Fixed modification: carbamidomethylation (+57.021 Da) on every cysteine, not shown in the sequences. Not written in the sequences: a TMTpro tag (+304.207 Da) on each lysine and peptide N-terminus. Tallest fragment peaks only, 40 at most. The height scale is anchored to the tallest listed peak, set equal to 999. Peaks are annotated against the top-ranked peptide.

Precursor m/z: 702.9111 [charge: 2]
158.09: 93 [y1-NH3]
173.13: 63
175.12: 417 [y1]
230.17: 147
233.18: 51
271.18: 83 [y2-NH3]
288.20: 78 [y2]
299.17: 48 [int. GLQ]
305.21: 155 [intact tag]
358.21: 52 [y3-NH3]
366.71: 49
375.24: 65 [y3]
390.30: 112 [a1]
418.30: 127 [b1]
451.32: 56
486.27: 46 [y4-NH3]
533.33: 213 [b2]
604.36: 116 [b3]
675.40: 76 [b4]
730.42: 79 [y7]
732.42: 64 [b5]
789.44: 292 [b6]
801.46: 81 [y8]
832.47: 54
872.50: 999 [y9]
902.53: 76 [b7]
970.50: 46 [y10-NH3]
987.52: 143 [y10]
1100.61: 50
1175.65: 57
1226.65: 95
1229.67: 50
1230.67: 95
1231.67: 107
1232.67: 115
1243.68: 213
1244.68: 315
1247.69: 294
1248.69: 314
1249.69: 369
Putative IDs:
1. LDAAGGLQSLR (0.99)
PTMs: only the fixed ones
Calculated mass: 1403.8057 Da
Backbone bonds with an ion: 10 of 10
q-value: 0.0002
Measured neutral mass: 1403.808 Da

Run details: The biological source of the sample is Rattus norvegicus. Male Wistar rats were fed the direct thyroid toxicant propylthiouracil or the indirect toxicant phenytoin at two doses for 2 or 4 weeks, or 4 weeks plus 2 weeks recovery, with vehicle-diet controls, to study thyroid toxicity by multi-omics. Liver and thyroid proteomes were measured in TMTpro 16-plex mixes, each combining treatment groups, controls and a pooled reference. The runs here are the two fractions of one liver TMT mix. The sample: strain: Wistar (RjHan:WI), male; material: liver; fraction: 1. The peptides result from digestion with trypsin. Fragment spectra were generated by HCD and measured on Q Exactive HF.